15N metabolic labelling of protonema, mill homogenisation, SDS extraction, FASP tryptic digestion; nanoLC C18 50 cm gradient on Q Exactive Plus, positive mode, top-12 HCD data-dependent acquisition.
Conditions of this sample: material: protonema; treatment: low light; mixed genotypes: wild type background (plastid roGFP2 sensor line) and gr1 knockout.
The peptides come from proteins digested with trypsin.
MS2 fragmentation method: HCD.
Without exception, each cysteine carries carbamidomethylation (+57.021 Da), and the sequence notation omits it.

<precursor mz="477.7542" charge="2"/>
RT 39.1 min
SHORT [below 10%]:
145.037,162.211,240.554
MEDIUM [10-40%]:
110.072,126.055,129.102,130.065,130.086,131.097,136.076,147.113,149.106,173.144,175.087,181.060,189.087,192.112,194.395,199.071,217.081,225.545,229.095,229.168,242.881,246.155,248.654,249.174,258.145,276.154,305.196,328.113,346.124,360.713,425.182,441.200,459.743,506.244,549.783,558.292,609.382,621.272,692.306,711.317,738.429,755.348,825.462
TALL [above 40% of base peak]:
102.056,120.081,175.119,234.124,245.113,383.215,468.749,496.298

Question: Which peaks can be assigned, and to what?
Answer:
  175.119 y1 +R
  246.155 y2 +A
  383.215 y3 +H
  496.298 y4 +I
  248.654 y4^2
  609.382 y5 +L
  305.196 y5^2
  738.429 y6 +E
  825.462 y7 +S
  217.081 b2 +ES
  346.124 b3 +E
  360.713 y6-H2O^2
  199.071 b2-H2O
  328.113 b3-H2O
  441.200 b4-H2O
  102.056 a1
  189.087 a2
  468.749 precursor-H2O^2
  110.072 immonium H

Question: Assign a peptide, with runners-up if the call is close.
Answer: {"ESELIHAR": "99%"}